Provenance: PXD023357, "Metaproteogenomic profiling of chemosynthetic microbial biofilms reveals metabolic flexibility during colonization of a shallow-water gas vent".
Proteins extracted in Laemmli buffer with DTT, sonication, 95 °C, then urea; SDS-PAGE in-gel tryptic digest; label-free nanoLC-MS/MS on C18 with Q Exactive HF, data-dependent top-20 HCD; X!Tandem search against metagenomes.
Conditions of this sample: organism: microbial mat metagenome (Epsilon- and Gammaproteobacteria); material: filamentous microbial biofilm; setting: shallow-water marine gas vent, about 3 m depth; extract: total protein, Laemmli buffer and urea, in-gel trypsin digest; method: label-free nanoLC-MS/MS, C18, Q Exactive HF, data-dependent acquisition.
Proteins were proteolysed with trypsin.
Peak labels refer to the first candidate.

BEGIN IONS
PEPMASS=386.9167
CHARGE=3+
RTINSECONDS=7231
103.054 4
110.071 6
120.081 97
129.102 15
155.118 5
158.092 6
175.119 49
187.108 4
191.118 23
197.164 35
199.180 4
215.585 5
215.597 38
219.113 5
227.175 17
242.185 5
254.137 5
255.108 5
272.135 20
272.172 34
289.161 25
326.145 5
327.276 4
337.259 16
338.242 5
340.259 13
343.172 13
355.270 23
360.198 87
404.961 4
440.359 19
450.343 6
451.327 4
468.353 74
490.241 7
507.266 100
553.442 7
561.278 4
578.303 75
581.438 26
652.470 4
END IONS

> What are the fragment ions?
507.266 -> y(4); 120.081 -> imm(F); 360.198 -> y(3); 578.303 -> y(5); 468.353 -> b(4); 175.119 -> y(1); 581.438 -> b(5); 289.161 -> y(2); 355.270 -> b(3); 191.118 -> internal AF-CO; 272.135 -> y(2)-NH3; 440.359 -> a(4); 227.175 -> internal LL; 337.259 -> b(3)-H2O; 343.172 -> y(3)-NH3; 340.259 -> internal LLI; 490.241 -> y(4)-NH3; 553.442 -> a(5); 450.343 -> b(4)-H2O; 158.092 -> y(1)-NH3; 242.185 -> b(2); 254.137 -> y(4)++; 219.113 -> internal AF; 338.242 -> b(3)-NH3; 561.278 -> y(5)-NH3; 652.470 -> b(6); 327.276 -> a(3); 451.327 -> b(4)-NH3; 199.180 -> internal LL-CO

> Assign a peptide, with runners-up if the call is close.
KLLIIAFANR
Confidence: 0.99
Next best: -

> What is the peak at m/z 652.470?
Ion b(6) is the peak at m/z 652.470: the first 6 residues (KLLIIA), charge 1+.